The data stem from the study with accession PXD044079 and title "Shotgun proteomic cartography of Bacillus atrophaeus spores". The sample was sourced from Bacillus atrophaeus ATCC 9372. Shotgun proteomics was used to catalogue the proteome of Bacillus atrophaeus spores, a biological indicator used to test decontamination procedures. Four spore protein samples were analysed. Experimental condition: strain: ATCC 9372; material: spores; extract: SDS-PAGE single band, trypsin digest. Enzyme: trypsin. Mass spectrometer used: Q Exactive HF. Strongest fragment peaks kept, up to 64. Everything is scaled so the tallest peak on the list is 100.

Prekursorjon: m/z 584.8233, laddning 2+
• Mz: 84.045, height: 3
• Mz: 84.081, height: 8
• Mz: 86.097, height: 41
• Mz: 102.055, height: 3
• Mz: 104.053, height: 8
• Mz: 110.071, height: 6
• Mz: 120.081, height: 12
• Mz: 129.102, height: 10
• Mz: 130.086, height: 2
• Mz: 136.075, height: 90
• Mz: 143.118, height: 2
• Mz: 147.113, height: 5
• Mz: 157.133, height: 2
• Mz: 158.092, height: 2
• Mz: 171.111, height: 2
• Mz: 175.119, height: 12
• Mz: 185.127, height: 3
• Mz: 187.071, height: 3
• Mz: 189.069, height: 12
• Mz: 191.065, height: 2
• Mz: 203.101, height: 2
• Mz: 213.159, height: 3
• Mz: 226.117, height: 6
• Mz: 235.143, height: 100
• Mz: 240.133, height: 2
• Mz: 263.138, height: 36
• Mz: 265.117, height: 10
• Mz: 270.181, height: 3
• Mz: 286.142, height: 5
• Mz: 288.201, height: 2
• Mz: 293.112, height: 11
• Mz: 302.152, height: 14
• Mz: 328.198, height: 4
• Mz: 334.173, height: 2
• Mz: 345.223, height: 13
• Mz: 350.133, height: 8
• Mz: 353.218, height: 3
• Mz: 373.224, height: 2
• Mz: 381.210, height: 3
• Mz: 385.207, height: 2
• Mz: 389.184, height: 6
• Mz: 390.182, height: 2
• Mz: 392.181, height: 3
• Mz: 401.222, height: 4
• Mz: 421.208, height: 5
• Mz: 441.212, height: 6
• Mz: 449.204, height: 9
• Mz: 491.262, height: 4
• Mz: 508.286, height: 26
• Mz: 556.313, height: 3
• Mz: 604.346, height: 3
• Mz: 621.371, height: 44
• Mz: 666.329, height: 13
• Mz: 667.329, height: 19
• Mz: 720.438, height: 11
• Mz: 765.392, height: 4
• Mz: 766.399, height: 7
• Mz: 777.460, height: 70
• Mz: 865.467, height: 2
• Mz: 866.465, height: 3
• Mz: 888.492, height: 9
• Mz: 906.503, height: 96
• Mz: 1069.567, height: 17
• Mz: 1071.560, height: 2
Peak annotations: 84.05 [imm. E-18], 86.10 [imm. L/I], 102.06 [imm. E], 136.08 [imm. Y], 143.12 [internal GL-28], 158.09 [y1-17], 171.11 [internal GL], 175.12 [y1], 187.07 [internal EG], 213.16 [internal VL], 235.14 [a2], 263.14 [b2], 265.12 [internal YE-28], 270.18 [internal GVL], 286.14 [internal EGV], 288.20 [y2], 293.11 [internal YE], 328.20 [y3-17], 334.17 [internal LYG], 345.22 [y3], 350.13 [internal YEG], 392.18 [b3], 421.21 [a4], 449.20 [b4], 491.26 [y4-17], 508.29 [y4], 604.35 [y5-17], 621.37 [y5], 720.44 [y6], 777.46 [y7], 888.49 [y8-18], 906.50 [y8], 1069.57 [y9]
Rank 1: VYEGVLYGLR
Confidence: 99%
Lower-ranked matches: none in contention
Calculated mass: 1167.6288 Da
Error: +2.8 ppm
Explained intensity: 79%
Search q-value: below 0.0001
From protein: D-alanine aminotransferase (BATR1942_02460, A0ABN3Z7J8)
Neutral mass: 1167.632 Da